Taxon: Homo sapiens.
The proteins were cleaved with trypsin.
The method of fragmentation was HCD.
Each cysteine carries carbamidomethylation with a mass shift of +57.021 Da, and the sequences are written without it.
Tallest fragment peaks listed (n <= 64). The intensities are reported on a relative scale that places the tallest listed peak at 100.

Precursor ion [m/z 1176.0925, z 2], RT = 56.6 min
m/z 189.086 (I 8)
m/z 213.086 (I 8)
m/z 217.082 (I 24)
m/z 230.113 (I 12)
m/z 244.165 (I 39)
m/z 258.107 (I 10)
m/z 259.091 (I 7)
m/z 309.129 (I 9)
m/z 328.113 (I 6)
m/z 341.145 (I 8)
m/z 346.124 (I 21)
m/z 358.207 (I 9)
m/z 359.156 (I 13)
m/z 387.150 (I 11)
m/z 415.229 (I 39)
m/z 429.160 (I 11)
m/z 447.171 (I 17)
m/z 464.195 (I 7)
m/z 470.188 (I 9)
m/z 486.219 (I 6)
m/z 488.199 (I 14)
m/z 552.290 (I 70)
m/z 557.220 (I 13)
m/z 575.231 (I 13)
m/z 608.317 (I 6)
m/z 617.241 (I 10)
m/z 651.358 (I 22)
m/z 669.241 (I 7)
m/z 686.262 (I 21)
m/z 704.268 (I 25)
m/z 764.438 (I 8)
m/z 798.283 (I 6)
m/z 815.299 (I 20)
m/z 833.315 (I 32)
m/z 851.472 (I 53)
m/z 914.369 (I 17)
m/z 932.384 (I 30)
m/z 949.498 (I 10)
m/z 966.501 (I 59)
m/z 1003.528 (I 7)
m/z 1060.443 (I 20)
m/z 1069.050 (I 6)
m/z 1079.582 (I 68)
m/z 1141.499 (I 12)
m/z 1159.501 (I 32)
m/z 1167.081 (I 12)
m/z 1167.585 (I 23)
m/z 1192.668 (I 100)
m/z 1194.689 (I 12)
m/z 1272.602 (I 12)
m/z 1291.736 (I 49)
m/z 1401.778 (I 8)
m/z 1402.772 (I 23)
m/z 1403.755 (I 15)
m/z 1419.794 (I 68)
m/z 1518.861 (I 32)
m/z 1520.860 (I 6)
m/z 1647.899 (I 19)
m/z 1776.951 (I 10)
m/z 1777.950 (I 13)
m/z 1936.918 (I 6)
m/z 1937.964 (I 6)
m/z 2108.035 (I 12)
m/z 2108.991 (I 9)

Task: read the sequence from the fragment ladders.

Precursor at m/z 1176.0925 and 2+, hence neutral mass 2350.170 Da.

With water plus a proton (19.018) as the starting point, the y ladder from the C-terminus reads:
y2 244.165: +225.147 = maybe K + P; order not shown
y3 358.207: +114.042 = N
y4 415.229: +57.022 = G
y5 552.290: +137.061 = H
y6 651.358: +99.068 = V
y7 764.438: +113.080 = L/I
y8 851.472: +87.034 = S
y9 966.501: +115.029 = D
y10 1079.582: +113.081 = L/I
y11 1192.668: +113.086 = L/I
y12 1291.736: +99.068 = V
y13 1419.794: +128.058 = Q
y14 1518.861: +99.067 = V
y15 1647.899: +129.038 = E
y16 1776.951: +129.052 = E
Step from the last y ion to MH+: 574.23 = a stretch of undetermined residues

In the b series, reading runs from the N-terminus and begins at a proton (1.007):
b2 217.082: +216.075 = maybe D + T, or E + S; order not shown
b3 346.124: +129.042 = E
b4 447.171: +101.047 = T
b5 575.231: +128.060 = Q
b6 704.268: +129.037 = E
b7 833.315: +129.047 = E
b8 932.384: +99.069 = V
b9 1060.443: +128.059 = Q
b10 1159.501: +99.058 = V
b11 1272.602: +113.101 = L/I

Partial sequence: [216.075]ETQEEVQVLLDSLVHGN[225.147]. I and L are not distinguished.

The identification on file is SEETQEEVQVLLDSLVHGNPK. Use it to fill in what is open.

216.075: SE, 216.075 by calculation
225.147: PK, 225.148 by calculation
Peptide mass: 2350.165 Da (calculated).

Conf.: 99%
Peaks accounted for: {"1192.67": "y11", "552.29": "y5", "1079.58": "y10", "1419.79": "y13", "966.50": "y9", "851.47": "y8", "1291.74": "y12", "244.17": "y2", "415.23": "y4", "833.32": "b7", "1159.50": "b10", "1518.86": "y14", "932.38": "b8", "704.27": "b6", "217.08": "b2", "1167.59": "precursor-NH3^2", "1402.77": "y13-NH3", "651.36": "y6", "686.26": "b6-H2O", "346.12": "b3", "815.30": "b7-H2O", "1060.44": "b9", "1647.90": "y15", "914.37": "b8-H2O", "447.17": "b4", "488.20": "internal EETQ", "1777.95": "y16 M+1", "575.23": "b5", "557.22": "b5-H2O", "359.16": "internal ETQ", "1272.60": "b11", "1167.08": "precursor-H2O^2", "1141.50": "b10-H2O", "230.11": "internal TQ", "429.16": "b4-H2O", "387.15": "internal QEE", "258.11": "internal QE", "1776.95": "y16", "358.21": "y3", "309.13": "internal HGN", "1401.78": "y13-H2O", "764.44": "y7", "341.15": "internal ETQ-H2O", "189.09": "a2", "259.09": "internal EE", "1003.53": "y18^2", "486.22": "internal QEEV", "328.11": "b3-H2O"}